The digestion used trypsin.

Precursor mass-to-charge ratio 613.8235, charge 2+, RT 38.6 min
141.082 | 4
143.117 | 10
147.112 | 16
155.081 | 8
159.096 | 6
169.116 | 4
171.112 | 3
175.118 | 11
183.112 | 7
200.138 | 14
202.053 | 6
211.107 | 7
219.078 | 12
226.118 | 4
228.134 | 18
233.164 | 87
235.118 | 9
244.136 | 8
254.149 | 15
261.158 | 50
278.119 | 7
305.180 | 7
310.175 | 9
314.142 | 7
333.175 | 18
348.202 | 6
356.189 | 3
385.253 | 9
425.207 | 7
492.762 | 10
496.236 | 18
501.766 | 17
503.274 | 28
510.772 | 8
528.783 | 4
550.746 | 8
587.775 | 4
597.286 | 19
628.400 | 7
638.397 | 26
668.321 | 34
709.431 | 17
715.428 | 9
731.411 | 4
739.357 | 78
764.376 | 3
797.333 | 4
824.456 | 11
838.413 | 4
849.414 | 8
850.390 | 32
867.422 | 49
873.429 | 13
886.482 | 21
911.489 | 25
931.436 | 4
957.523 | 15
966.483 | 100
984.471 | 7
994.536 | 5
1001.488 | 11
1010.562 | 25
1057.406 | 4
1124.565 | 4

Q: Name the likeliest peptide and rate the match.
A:
  FIVQAATYGEK [99%]

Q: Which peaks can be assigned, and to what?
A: y9 (966.483), a2 (233.164), y7 (739.357), b2 (261.158), y8 (867.422), y6 (668.321), y8-NH3 (850.390), y5 (597.286), y4 (496.236), int. VQ (228.134), y3 (333.175), y1 (147.112), int. VQ-CO (200.138), y8-H2O 2+ (425.207), b7 (731.411)